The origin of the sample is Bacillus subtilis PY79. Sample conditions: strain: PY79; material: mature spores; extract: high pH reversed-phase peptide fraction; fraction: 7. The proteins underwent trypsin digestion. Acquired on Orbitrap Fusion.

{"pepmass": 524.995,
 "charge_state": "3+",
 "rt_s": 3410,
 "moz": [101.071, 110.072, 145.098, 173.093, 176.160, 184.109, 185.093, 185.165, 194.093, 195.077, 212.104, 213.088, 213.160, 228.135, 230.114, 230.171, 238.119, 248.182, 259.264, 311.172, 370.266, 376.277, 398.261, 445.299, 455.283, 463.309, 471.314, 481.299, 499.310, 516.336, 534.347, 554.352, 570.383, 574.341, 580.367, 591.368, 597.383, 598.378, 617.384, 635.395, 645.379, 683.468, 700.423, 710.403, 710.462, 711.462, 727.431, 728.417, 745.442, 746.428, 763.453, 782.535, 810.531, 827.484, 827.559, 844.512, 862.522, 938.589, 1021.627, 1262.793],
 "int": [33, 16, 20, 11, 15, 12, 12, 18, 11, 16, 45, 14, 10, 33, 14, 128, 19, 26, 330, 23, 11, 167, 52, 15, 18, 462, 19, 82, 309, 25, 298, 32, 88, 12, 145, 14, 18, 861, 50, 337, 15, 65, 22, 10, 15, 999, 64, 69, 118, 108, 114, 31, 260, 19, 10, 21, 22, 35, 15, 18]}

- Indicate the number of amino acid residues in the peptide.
  Its length is 11 residues.

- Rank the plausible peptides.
  (+229.16)-PATVLVQTASK(+229.16) (prob. 0.99)

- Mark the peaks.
  y1 (376.277), y2 (463.309), y3 (534.347), y4 (635.395), y5 (763.453), y6 (862.522), b2 (398.261), b3 (499.310), b4 (598.378), b5 (711.462), b6 (810.531), b7 (938.589), y2-H2O (445.299), y3-H2O (516.336), y4-H2O (617.384), y5-H2O (745.442), y5-NH3 (746.428), y6-H2O (844.512), b3-H2O (481.299), b4-H2O (580.367), b8-H2O (1021.627), a2 (370.266), a3 (471.314), a4 (570.383), a5 (683.468), a6 (782.535), int AT-CO (145.098), int AT (173.093), int VL-CO (185.165), int QT-H2O (212.104), int VL (213.160), int VQ (228.135), int QT (230.114), imm(Q) (101.071), cleaved tag (230.171)

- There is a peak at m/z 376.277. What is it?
  m/z: 376.277 | Ion: y1 | Description: the last residue (K), charge 1+

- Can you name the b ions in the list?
  b2, b3, b4, b5, b6 and b7.

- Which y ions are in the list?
  y1, y2, y3, y4, y5 and y6.

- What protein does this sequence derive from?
  Phosphocarrier protein HPr (ptsH, P08877), residues 18 to 28.